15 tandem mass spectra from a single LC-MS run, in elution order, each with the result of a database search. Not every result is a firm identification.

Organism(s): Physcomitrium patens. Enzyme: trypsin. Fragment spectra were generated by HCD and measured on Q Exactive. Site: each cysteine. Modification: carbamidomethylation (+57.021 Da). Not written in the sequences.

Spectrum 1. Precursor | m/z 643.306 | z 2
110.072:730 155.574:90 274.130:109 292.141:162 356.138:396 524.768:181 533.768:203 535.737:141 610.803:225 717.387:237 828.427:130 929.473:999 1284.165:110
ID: M(+15.99)AHPDGELATAR with an M+1 precursor - 0.85; something else - 0.15
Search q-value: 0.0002 | Precursor neutral mass: 1284.597 Da (M+1 peak)
Explained peaks: 110.072 imm. H; 292.141 b3-CH4SO; 356.138 b3; 524.768 y10-H2O++; 533.768 y10++; 610.803 p-CH4SO++; 717.387 y7; 929.473 y9

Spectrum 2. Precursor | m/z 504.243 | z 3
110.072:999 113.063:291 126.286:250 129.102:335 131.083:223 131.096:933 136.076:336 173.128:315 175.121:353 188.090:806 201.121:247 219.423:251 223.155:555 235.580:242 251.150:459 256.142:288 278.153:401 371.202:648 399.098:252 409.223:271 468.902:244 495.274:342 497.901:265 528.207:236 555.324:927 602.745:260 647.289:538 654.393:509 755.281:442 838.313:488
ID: HIGGCDDTVALHSK with an M+1 precursor - 0.90
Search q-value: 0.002 | Protein's organism: Physcomitrium patens | Precursor neutral mass: 1509.707 Da (M+1 peak)
Explained peaks: 110.072 imm. H; 129.102 y1-H2O; 173.128 int TV-CO; 201.121 int TV; 223.155 a2; 251.150 b2; 371.202 y3; 497.901 p-H2O+++; 555.324 y5; 654.393 y6; 755.281 b7; 838.313 b8-H2O

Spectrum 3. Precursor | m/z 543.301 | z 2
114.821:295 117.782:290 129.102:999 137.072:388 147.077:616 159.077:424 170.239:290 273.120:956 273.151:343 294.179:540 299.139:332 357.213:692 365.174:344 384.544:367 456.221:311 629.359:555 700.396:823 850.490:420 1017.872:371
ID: TGNLASGKPIQ - 0.99
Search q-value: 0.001 | Protein's organism: Physcomitrium patens | Precursor neutral mass: 1084.587 Da
Explained peaks: 147.077 y1; 159.077 b2; 273.120 b3; 357.213 y3; 629.359 y6; 700.396 y7

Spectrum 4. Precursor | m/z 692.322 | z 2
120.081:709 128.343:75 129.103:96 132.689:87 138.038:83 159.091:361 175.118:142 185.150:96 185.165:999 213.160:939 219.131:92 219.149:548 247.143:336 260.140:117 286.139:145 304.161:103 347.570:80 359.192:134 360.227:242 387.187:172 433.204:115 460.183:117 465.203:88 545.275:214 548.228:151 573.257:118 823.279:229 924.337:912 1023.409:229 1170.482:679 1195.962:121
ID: IVFVTCDDEER with an M+1 precursor - 0.99
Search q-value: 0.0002 | Protein's organism: Physcomitrium patens | Precursor neutral mass: 1382.629 Da (M+1 peak)
Explained peaks: 120.081 imm. F; 175.118 y1; 185.165 a2; 213.160 b2; 219.149 int VF-CO; 247.143 int VF; 304.161 y2; 360.227 b3; 433.204 y3; 548.228 y4; 823.279 y6; 924.337 y7; 1023.409 y8; 1170.482 y9

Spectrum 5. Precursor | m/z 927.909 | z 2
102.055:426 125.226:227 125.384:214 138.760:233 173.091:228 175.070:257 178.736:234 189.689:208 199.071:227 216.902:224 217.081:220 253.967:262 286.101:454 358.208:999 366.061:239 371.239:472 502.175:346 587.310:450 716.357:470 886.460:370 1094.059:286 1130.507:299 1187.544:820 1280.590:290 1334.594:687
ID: SSESEFGDEAVESEPVR with an M+1 precursor - 0.90
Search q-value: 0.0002 | Protein's organism: Physcomitrium patens | Precursor neutral mass: 1853.803 Da (M+1 peak)
Explained peaks: 102.055 imm. E; 175.070 b2; 286.101 b3-H2O; 371.239 y3; 502.175 b5-H2O; 587.310 y5; 716.357 y6; 886.460 y8; 1187.544 y11

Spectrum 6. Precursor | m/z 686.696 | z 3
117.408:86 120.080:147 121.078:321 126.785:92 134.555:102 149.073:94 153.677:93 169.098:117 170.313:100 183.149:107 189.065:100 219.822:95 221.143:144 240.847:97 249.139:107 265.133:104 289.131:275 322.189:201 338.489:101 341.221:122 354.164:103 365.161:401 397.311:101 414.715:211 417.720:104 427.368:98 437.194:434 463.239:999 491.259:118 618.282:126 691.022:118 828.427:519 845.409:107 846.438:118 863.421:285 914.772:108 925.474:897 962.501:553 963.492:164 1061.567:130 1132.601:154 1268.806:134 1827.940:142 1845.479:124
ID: AIHPIDSEVVAPPLGEQER with an M+1 precursor - 0.90
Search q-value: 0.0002 | Protein's organism: Physcomitrium patens | Precursor neutral mass: 2057.066 Da (M+1 peak)
Explained peaks: 169.098 int AP; 322.189 b3; 414.715 y7++; 463.239 y8++; 618.282 y5; 828.427 y7; 845.409 b8-H2O; 863.421 b8; 925.474 y8; 962.501 b9; 1061.567 b10; 1132.601 b11

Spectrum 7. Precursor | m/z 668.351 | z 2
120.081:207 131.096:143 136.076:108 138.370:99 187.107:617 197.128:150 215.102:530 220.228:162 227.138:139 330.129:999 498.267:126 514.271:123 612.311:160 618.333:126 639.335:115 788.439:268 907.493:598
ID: DVDVPVVGGHAGIT - 0.90
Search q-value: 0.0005 | Precursor neutral mass: 1334.687 Da
Explained peaks: 187.107 a2; 197.128 int VP; 215.102 b2; 330.129 b3; 498.267 y5; 612.311 y7; 907.493 y10

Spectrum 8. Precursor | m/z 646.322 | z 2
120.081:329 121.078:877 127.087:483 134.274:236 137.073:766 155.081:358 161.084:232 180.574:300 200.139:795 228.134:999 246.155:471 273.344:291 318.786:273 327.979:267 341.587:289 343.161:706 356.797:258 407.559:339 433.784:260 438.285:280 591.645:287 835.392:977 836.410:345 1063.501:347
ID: NLDLPTEFDAR with an M+1 precursor - 0.75; something else - 0.25
Precursor neutral mass: 1290.629 Da (M+1 peak)
Explained peaks: 120.081 imm. F; 200.139 a2; 228.134 b2; 246.155 y2; 343.161 b3; 835.392 y7; 1063.501 y9

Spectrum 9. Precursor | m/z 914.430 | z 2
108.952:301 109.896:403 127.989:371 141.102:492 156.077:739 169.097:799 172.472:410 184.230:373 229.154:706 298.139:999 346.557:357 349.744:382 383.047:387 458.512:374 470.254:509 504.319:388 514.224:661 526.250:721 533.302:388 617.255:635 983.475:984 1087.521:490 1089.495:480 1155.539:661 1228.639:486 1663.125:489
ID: LDPAEFGDPTSAITEQH - 0.90
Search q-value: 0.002 | Protein's organism: Physcomitrium patens | Precursor neutral mass: 1826.845 Da
Explained peaks: 156.077 y1; 298.139 int PAE; 514.224 y4; 526.250 b5; 617.255 int PAEFGD; 983.475 y9

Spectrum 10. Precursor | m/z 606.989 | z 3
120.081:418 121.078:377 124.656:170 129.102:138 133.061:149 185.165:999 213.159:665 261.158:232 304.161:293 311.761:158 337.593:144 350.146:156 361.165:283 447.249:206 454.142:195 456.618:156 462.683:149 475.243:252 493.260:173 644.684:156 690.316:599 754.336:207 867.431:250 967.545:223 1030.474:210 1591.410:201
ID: IVLIPDHYIFTSDER with an M+1 precursor - 0.90
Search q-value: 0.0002 | Protein's organism: Physcomitrium patens | Precursor neutral mass: 1817.945 Da (M+1 peak)
Explained peaks: 120.081 imm. F; 185.165 a2; 213.159 b2; 261.158 int IF; 304.161 y2; 350.146 int PDH; 690.316 y11++; 754.336 y6; 1030.474 y8

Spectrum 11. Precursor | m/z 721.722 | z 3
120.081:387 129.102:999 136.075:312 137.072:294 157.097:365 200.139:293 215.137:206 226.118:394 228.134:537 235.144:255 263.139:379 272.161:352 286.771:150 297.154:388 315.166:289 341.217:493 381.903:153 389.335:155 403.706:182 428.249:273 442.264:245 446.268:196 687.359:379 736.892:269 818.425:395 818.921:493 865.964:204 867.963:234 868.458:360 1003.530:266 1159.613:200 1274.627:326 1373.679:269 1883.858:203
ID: GVSAIVYVVDAADKDNVAISR with an M+1 precursor - 0.90
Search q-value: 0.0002 | Protein's organism: Physcomitrium patens | Precursor neutral mass: 2162.144 Da (M+1 peak)
Explained peaks: 129.102 a2; 136.075 imm. Y; 157.097 b2; 226.118 b3-H2O; 235.144 int VY-CO; 263.139 int VY; 272.161 int SAI; 297.154 b4-H2O; 315.166 b4; 428.249 b5; 446.268 y4; 687.359 y13++; 736.892 y14++; 818.425 y15++; 818.921 y15++ 13C; 867.963 y16++; 868.458 y16++ 13C; 1003.530 b10; 1159.613 y11; 1274.627 y12; 1373.679 y13

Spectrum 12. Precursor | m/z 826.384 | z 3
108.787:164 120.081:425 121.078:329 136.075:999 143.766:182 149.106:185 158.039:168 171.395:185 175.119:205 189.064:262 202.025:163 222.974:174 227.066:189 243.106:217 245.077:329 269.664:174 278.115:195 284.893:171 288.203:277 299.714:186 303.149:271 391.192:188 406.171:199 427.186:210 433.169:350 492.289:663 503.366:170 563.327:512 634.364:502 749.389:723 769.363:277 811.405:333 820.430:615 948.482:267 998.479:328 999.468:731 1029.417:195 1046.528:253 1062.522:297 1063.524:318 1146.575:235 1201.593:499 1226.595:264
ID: EDISSFEEGSGIYNQADAAGFIR with an M+1 precursor - 0.90
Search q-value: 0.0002 | Protein's organism: Physcomitrium patens | Precursor neutral mass: 2476.130 Da (M+1 peak)
Explained peaks: 120.081 imm. F; 136.075 imm. Y; 175.119 y1; 227.066 b2-H2O; 243.106 int NQ; 245.077 b2; 288.203 y2; 406.171 int YNQ; 427.186 b4-H2O; 492.289 y4; 563.327 y5; 634.364 y6; 749.389 y7; 820.430 y8; 948.482 y9; 1062.522 y10; 1063.524 y10 13C

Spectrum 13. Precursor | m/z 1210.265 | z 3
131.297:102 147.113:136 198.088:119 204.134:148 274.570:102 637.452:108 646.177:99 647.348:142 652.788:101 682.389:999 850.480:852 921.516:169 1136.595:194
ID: AGGTAKSASTAIESKGFIAYDCTFANSAPAPPGGAVGK with an M+1 precursor - 0.55; AGGTAKSASTAIESKGFIAYDCTFAN(+0.98)SAPAPPGGAVGK - 0.05; something else - 0.40
The 1 Da shift has two readings: isotope or deamidation.
Precursor neutral mass: 3627.773 Da (M+1 peak)
Explained peaks (best match): 147.113 y1; 204.134 y2; 682.389 y8; 850.480 y10; 921.516 y11

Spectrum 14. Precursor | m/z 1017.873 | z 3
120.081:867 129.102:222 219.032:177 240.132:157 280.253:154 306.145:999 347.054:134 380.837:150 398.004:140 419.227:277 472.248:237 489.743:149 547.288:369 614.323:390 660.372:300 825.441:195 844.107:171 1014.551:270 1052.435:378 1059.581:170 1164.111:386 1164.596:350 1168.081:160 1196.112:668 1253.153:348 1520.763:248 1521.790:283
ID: TGFIQIGTDGGLLEKPM(+15.99)YVSSLIAAPAER with an M+1 precursor - 0.90
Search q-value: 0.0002 | Protein's organism: Physcomitrium patens | Precursor neutral mass: 3050.597 Da (M+1 peak)
Explained peaks: 120.081 imm. F; 240.132 int AAP; 306.145 b3; 419.227 b4; 472.248 y4; 547.288 b5; 614.323 y6; 660.372 b6; 1014.551 y10; 1059.581 y20++; 1164.111 y23-CH4SO++; 1196.112 y23++; 1520.763 y14

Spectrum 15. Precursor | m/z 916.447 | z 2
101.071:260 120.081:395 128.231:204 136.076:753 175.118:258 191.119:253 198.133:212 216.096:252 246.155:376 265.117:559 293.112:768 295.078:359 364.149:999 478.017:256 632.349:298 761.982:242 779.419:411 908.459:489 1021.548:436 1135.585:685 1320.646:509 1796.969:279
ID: YEAFGQNLEFSWLAR with an M+1 precursor - 0.99
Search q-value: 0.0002 | Protein's organism: Physcomitrium patens | Precursor neutral mass: 1830.879 Da (M+1 peak)
Explained peaks: 101.071 imm. Q; 120.081 imm. F; 136.076 imm. Y; 175.118 y1; 246.155 y2; 265.117 a2; 293.112 b2; 364.149 b3; 632.349 y5; 779.419 y6; 908.459 y7; 1021.548 y8; 1135.585 y9